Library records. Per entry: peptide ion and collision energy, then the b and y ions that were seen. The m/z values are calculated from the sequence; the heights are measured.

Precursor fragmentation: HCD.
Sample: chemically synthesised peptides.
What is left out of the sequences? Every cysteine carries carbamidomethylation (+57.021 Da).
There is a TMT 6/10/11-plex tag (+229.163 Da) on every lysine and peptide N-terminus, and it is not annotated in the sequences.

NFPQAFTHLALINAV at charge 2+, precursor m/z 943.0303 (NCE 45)
344.213	52	b1
491.282	100	b2
586.806	25	b8++
588.334	5	b3
643.348	4	b9++
678.867	4	b10++
716.393	61	b4
787.430	85	b5
934.498	55	b6
1035.546	67	b7

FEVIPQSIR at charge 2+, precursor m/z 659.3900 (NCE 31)
175.119	34	y1
288.203	5	y2
375.235	2	y3
377.239	19	b1
506.281	31	b2
600.346	33	y5
605.350	37	b3
713.430	14	y6
718.434	100	b4
812.499	28	y7
941.541	30	y8
943.545	11	b6
1030.577	12	b7
1143.661	9	b8

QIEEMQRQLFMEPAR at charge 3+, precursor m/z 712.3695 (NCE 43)
120.081	48	imm(F)
175.119	100	y1
246.156	6	y2
343.209	43	y3
358.229	49	b1
471.313	25	b2
472.251	3	y4
572.803	9	b7++
600.355	33	b3
603.292	9	y5
636.832	8	b8++
693.374	7	b9++
729.398	39	b4
750.360	13	y6
766.908	4	b10++
860.439	11	b5
863.444	7	y7
988.497	9	b6
991.503	7	y8

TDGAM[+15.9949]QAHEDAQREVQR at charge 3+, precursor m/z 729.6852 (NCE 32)
175.119	61	y1
303.178	8	y2
331.218	11	b1
344.198	3	y5++
402.246	22	y3
408.228	4	y6++
443.746	100	y7++
446.245	50	b2
501.260	25	y8++
503.266	12	b3
529.250	3	b8++
531.289	15	y4
565.781	4	y9++
574.303	35	b4
593.772	2	b9++
634.311	11	y10++
651.285	3	b10++
669.829	13	y11++
686.804	1	b11++
721.339	7	b5
733.858	11	y12++
815.448	1	y6
849.397	6	b6
871.405	6	y15++
886.485	21	y7
893.405	2	b14++
920.435	8	b7
928.919	2	y16++
942.939	2	b15++
1001.512	6	y8
1006.968	3	b16++
1130.555	3	y9
1267.614	2	y10
1301.563	3	b10

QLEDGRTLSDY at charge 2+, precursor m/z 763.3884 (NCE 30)
182.081	6	y1
297.108	4	y2
358.229	24	b1
384.140	3	y3
464.756	9	b6++
471.313	11	b2
515.280	4	b7++
571.822	5	b8++
600.355	19	b3
615.338	7	b9++
672.852	100	b10++
715.382	55	b4
754.373	31	y6
772.404	3	b5
811.394	65	y7
926.421	13	y8
1055.464	3	y9
1168.548	7	y10

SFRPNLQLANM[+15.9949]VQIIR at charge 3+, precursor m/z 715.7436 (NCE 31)
175.119	21	y1
288.203	7	y2
416.237	21	b5++
472.779	21	b6++
529.346	14	y4
536.809	100	b7++
537.310	50	y9++
593.351	64	b8++
628.414	14	y5
628.869	36	b9++
685.891	21	b10++
759.408	14	b11++
775.449	7	y6
831.467	14	b5
872.972	7	b13++
889.492	21	y7
944.552	14	b6
960.530	29	y8
1072.610	14	b7
1073.614	29	y9
1201.672	7	y10

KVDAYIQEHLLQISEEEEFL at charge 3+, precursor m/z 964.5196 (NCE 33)
132.102	10	y1
279.170	53	y2
401.265	35	b3++
408.213	4	y3
436.784	3	b4++
518.316	13	b5++
537.255	3	y4
574.858	15	b6++
587.428	4	b1
638.887	15	b7++
686.497	3	b2
703.408	50	b8++
771.938	100	b9++
801.523	15	b3
828.480	96	b10++
885.022	73	b11++
949.051	97	b12++
1005.593	51	b13++
1035.624	6	b5
1049.109	14	b14++
1113.630	18	b15++
1148.708	6	b6
1178.152	28	b16++
1242.673	28	b17++
1276.767	5	b7
1307.194	41	b18++
1405.809	9	b8

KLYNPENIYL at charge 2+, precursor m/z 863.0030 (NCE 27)
295.165	5	y2
537.839	1	b5++
587.428	2	b1
602.361	12	b6++
659.382	63	b7++
700.512	1	b2
715.924	100	b8++
748.388	4	y6
797.456	43	b9++
977.618	8	b4
1203.714	2	b6
1317.757	2	b7
1430.841	2	b8

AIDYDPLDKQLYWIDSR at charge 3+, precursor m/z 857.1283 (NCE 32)
175.119	4	y1
262.151	65	y2
301.207	8	b1
414.291	8	b2
529.318	19	b3
719.406	35	y9++
745.419	4	b9++
807.409	69	b5
809.448	8	b10++
865.990	8	b11++
881.988	100	y12++
947.522	12	b12++
952.489	4	y7
1021.033	12	y14++
1040.561	8	b13++
1132.572	12	b8
1135.089	4	y16++
1154.617	38	b15++
1198.133	4	b16++

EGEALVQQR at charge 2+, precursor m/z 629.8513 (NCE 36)
175.119	100	y1
303.178	9	y2
359.213	36	b1
431.236	9	y3
530.305	9	y4
545.277	36	b3
616.314	64	b4
643.389	9	y5
714.426	27	y6
729.398	100	b5
828.466	73	b6
900.490	45	y8
956.525	36	b7

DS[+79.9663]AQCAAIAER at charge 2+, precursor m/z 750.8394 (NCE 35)
175.119	100	y1
304.162	12	y2
345.197	89	b1
375.199	22	y3
488.283	12	y4
512.195	14	b2
559.320	13	y5
630.357	20	y6
790.388	23	y7
918.446	21	y8
942.359	6	b6
989.483	53	y9
1013.396	21	b7
1126.480	7	b8
1156.482	17	y10
1326.560	5	b10

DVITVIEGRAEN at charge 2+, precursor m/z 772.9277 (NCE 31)
133.061	5	y1
262.103	1	y2
333.140	3	y3
345.197	52	b1
444.266	53	b2
546.263	54	y5
557.350	51	b3
606.861	38	b9++
642.380	10	b10++
658.397	36	b4
675.306	12	y6
706.901	100	b11++
757.466	63	b5
788.390	27	y7
870.550	43	b6
887.458	21	y8
988.506	54	y9
999.592	52	b7
1056.614	7	b8
1101.590	38	y10
1200.658	35	y11

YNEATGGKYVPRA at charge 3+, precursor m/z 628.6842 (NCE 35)
343.209	11	y3
393.234	9	b1
442.277	4	y4
507.276	5	b2
538.824	5	y8++
589.348	8	y9++
605.341	100	y5
624.867	16	y10++
636.319	16	b3
640.356	19	b8++
689.388	3	y11++
707.356	8	b4
721.888	20	b9++
746.409	13	y12++
771.422	20	b10++
808.404	2	b5
819.948	3	b11++
1076.641	2	y8
1177.689	3	y9
1248.726	1	y10

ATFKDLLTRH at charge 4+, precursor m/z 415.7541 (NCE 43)
156.077	40	y1
207.116	1	y3++
301.207	47	b1
312.178	5	y2
402.255	79	b2
413.226	42	y3
453.794	30	b4++
511.308	100	b5++
526.310	34	y4
549.323	9	b3
556.343	2	y7++
567.850	2	b6++
639.394	6	y5
754.421	4	y6